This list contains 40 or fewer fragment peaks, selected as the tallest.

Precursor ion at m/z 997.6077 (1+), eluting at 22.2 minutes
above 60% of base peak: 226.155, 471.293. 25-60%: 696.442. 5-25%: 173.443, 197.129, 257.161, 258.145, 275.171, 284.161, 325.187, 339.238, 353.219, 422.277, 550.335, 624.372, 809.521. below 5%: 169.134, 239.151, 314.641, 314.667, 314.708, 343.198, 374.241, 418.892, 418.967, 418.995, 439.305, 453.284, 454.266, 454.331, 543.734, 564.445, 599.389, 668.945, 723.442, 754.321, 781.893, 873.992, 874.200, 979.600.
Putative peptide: STLPKPVQK 0.99
Chemical formula: C45H80N12O13
Monoisotopic mass: 996.5968 Da
Precursor error: +3.7 ppm
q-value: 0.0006
Source protein: Double-stranded RNA-binding protein Staufen homolog 2 (STAU2, Q9NUL3)
Protein's organism: Homo sapiens
Residues whose order the peaks leave open: S1-T2, Q8-K9
Fragment assignments:
| m/z | ion |
|---|---|
| 169.134 | internal-PV-CO |
| 197.129 | internal-PV |
| 226.155 | internal-PK |
| 257.161 | y2-H2O |
| 275.171 | y2 |
| 325.187 | internal-PVQ |
| 339.238 | internal-LPK |
| 374.241 | y3 |
| 422.277 | internal-PKPV |
| 453.284 | y4-H2O |
| 454.266 | y4-NH3 |
| 471.293 | y4 |
| 550.335 | internal-PKPVQ |
| 599.389 | y5 |
| 624.372 | b6 |
| 696.442 | y6 |
| 723.442 | b7 |
| 809.521 | y7 |
| 979.600 | parent-H2O |

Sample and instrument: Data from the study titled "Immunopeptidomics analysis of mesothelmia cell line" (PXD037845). The sample was sourced from Homo sapiens. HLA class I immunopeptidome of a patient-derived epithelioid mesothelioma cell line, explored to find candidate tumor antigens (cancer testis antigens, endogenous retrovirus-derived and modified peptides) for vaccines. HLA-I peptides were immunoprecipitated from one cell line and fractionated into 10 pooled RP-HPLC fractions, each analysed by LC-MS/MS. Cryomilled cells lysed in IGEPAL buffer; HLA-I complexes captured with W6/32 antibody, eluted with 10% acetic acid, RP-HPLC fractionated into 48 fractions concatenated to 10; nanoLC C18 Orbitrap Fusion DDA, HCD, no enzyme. Digestion enzyme: none used. Which instrument? Orbitrap Fusion.